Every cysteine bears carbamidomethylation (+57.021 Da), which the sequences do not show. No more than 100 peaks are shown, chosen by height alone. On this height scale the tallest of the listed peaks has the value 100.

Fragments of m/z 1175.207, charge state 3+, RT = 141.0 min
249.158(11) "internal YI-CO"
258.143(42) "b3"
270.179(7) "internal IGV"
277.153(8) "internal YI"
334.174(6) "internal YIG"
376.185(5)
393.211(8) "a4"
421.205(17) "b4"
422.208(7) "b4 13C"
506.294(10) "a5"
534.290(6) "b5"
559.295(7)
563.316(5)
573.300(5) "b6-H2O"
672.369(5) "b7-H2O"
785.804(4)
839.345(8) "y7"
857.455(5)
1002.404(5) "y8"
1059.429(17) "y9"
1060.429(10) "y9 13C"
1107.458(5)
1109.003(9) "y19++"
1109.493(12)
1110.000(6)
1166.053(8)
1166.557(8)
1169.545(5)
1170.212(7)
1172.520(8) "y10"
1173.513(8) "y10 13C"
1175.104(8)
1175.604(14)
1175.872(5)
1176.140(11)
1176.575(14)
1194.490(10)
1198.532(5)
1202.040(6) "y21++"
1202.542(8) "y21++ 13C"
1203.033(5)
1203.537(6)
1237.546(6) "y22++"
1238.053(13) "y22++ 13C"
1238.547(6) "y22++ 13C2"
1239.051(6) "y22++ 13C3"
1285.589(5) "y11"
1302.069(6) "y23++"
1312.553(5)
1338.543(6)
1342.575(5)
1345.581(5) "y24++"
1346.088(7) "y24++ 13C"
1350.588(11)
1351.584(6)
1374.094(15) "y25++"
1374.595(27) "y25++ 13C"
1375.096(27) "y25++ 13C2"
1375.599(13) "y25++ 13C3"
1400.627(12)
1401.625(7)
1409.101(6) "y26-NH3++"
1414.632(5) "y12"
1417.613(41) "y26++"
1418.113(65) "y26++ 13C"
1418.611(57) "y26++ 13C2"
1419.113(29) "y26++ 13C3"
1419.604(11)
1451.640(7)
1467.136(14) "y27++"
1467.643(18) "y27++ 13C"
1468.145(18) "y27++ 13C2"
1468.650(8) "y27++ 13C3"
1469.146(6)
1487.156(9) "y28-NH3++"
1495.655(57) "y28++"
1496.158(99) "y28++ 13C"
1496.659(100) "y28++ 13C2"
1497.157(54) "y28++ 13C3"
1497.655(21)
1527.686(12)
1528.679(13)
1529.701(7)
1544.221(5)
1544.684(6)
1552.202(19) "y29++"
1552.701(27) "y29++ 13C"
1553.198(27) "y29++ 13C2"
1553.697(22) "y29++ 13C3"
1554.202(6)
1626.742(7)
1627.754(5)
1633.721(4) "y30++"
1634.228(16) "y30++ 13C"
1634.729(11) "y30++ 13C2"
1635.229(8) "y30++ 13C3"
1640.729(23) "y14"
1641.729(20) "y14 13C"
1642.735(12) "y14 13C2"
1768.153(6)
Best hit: TGVYIGVSGSEAGEAFSRDPEELLGYSMTGCQR
Match confidence: firm, 99%
Cleavages seen: 18 of 32 | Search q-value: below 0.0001 | Protein match: Fatty acid synthase (FASN, A0A671VFH0) | Precursor neutral mass: 3522.599 Da | Order taken from the database: T1-V3, G13-E14, A15-D19, P20-E21, S27-R33

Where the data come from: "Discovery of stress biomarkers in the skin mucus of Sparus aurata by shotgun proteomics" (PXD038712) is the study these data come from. The sample comes from Sparus aurata. Recorded for this sample: material: skin mucus; treatment: hypoxia. Cleaved with trypsin. Data acquired on Q Exactive.